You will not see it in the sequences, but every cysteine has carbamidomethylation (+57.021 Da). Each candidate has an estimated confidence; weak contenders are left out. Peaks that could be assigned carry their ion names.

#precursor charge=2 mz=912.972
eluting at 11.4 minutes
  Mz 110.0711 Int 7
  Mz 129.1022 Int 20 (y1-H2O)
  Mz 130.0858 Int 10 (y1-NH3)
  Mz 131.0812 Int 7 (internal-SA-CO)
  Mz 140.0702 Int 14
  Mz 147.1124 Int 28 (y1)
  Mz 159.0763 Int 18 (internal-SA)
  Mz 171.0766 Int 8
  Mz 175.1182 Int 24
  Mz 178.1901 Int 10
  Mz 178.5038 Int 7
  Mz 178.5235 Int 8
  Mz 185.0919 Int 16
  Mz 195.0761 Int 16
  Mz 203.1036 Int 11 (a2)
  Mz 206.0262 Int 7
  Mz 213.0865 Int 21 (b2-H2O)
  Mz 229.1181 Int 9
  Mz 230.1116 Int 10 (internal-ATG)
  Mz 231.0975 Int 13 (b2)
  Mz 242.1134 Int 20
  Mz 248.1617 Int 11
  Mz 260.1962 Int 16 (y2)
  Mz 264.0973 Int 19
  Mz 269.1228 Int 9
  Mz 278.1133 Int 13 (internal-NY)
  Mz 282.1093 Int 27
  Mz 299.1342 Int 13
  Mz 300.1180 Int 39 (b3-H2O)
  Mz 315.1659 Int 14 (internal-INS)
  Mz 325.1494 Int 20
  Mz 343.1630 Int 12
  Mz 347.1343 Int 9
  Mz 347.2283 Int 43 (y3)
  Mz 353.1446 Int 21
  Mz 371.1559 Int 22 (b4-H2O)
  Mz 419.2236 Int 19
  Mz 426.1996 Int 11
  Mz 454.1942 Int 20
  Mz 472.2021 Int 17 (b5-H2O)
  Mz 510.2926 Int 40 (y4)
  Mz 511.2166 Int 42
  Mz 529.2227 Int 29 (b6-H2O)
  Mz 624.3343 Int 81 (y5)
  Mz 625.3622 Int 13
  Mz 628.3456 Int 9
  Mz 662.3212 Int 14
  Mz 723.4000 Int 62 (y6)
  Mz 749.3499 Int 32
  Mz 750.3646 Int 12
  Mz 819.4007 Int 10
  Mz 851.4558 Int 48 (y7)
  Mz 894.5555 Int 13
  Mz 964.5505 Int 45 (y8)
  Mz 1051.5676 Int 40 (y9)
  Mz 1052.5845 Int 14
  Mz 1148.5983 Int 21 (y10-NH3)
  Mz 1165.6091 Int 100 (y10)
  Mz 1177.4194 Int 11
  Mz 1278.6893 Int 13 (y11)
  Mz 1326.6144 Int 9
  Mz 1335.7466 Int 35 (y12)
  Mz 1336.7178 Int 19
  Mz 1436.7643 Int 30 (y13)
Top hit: ETSATGINSLQVNYSLK - 0.99
Modifications: none
Theoretical neutral mass: 1823.9265 Da
Intensity explained: 61%
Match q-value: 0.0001
Precursor neutral mass: 1823.929 Da

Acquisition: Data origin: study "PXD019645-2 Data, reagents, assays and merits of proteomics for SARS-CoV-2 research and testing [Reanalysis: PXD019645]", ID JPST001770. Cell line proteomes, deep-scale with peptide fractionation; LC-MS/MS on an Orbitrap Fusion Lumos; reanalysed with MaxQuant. Proteins were cut into peptides with trypsin. Spectra were acquired on Orbitrap Fusion Lumos.